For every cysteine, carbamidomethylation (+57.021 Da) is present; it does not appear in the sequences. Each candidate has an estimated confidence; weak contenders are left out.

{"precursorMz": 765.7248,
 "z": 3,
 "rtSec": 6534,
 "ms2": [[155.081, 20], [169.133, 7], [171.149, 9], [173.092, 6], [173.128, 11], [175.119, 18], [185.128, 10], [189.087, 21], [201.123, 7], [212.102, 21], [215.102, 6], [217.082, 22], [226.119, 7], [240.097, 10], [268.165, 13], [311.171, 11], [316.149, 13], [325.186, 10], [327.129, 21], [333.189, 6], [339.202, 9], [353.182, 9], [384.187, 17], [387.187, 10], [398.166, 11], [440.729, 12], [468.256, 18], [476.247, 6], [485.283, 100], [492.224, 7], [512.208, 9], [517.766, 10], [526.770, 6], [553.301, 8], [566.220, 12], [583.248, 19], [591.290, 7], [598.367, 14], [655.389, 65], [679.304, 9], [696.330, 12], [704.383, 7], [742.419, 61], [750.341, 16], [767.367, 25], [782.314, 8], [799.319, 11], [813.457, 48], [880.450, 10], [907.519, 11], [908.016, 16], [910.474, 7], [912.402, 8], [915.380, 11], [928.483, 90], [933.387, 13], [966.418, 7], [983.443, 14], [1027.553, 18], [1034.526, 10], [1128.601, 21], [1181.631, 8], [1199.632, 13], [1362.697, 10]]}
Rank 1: SEPNDANAIALATVDASGLPNVR 0.99
Formula: C96H159N29O36 | Protein: Pyridoxine/pyridoxamine 5'-phosphate oxidase (pdxH, Q5LRI7) | Location: 27-49
Ions assigned: y1+ (175.119), y4+ (485.283), y5+ (598.367), y6+ (655.389), y7+ (742.419), y8+ (813.457), y9+ (928.483), y10+ (1027.553), y11+ (1128.601), y12+ (1199.632), b2+ (217.082), b8+ (799.319), b9+ (912.402), b10+ (983.443), y4-NH3+ (468.256), y9-H2O+ (910.474), y12-H2O+ (1181.631), b10-NH3+ (966.418), a2+ (189.087), internal-AT-H2O (155.081), internal-AT (173.092), internal-TV-CO (173.128), internal-AI (185.128), internal-TV (201.123), internal-PN (212.102), internal-VD (215.102), internal-GLP (268.165), internal-PNV (311.171), internal-TVD (316.149), internal-LPN (325.186), internal-PND (327.129), internal-ATVD (387.187), internal-PNDA (398.166), internal-PNDAN (512.208), internal-PNDANA (583.248)

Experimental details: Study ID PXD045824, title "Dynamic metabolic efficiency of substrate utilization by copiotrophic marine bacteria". Species in the dataset: Alteromonas macleodii and Ruegeria pomeroyi DSS-3. Conditions of this sample: strain: DSS-3; material: cells; medium: acetate. Proteolytic enzyme: trypsin. Spectrometer: Orbitrap Fusion.